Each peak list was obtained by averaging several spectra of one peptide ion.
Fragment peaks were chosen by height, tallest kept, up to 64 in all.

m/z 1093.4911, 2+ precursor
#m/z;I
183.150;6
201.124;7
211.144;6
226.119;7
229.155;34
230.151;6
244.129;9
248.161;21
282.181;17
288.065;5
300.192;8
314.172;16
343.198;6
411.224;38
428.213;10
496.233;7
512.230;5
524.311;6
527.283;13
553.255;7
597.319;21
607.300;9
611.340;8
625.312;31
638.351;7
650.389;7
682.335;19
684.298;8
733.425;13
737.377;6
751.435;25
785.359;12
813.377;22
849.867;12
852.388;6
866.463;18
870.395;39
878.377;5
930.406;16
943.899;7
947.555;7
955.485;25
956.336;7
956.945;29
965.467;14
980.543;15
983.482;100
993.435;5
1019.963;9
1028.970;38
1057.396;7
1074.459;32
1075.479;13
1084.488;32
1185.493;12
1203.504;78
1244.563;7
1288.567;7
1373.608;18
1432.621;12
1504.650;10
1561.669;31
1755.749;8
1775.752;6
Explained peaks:
183.15 → int(IP-CO)
201.12 → b(2)
211.14 → int(IP)
230.15 → y(2)-H2O
248.16 → y(2)
282.18 → b(3)-H2O
300.19 → b(3)
411.22 → y(3)
524.31 → y(4)
597.32 → a(6)
607.30 → b(6)-H2O
611.34 → y(5)
625.31 → b(6)
682.34 → b(7)
813.38 → b(8)
849.87 → y(13)^2
852.39 → b(9)-H2O
870.40 → b(9)
878.38 → y(14)^2
943.90 → y(15)^2
955.49 → a(10)
956.34 → int(PSC(gsh)SIY)
965.47 → b(10)-H2O
983.48 → b(10)
993.44 → y(16)^2
1084.49 → parent-H2O^2
1185.49 → y(8)-H2O
1203.50 → y(8)
1373.61 → y(10)
1504.65 → y(11)
1561.67 → y(12)
1755.75 → y(14)
1775.75 → b(15)
Best match: ISVMGHGMGIPSC(gsh)SIYTK
ID confidence: secure, 99%
Modifications: glutathionylation on C13
Formula: C91H148N24O30S4
Explained intensity: 61%
Bonds covered: 13 of 17
Protein's organism: Escherichia coli

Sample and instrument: organism=Escherichia coli. Fragmented by HCD.